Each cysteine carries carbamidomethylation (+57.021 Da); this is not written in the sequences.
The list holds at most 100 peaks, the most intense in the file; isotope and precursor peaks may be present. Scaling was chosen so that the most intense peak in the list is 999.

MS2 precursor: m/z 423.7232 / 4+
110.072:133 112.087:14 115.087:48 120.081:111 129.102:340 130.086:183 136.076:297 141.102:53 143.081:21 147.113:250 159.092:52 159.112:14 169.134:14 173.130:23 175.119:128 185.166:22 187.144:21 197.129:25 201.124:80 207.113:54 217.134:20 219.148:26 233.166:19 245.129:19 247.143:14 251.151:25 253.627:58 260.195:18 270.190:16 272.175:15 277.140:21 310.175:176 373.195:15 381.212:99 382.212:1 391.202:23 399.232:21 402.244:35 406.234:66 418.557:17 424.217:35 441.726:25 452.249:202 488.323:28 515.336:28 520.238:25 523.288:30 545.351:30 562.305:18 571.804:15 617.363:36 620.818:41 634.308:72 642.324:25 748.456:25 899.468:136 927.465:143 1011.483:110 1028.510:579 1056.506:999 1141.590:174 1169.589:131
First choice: RLENEREELAAAYK (confident, 99%)
Molecular formula: C72H118N22O25; Theoretical neutral mass: 1690.8638 Da; Precursor error: -0.1 ppm; Matched intensity: 72%; Backbone bonds with an ion: 10 of 13; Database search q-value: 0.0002; Protein match: Paramyosin (LOC409787, A0A7M7L7D3); Residues: 458-471; Measured neutral mass: 1690.864 Da
Peaks accounted for:
147.11: y1
310.18: y2
381.21: y3
452.25: y4
523.29: y5
270.19: b2
399.23: b3
642.32: b5
927.47: b7
1056.51: b8
1169.59: b9
620.82: b10++
129.10: y1-H2O
130.09: y1-NH3
391.20: b6-NH3++
520.24: b8-NH3++
899.47: a7
1028.51: a8
1141.59: a9
115.09: int. AA-CO
143.08: int. AA
112.09: R-NH3 immonium
136.08: Y immonium
382.21: y3 M+1

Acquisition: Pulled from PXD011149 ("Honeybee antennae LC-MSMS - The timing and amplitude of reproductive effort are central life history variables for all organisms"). The sample is from Apis mellifera. For digestion, trypsin was used. Which instrument? Q Exactive.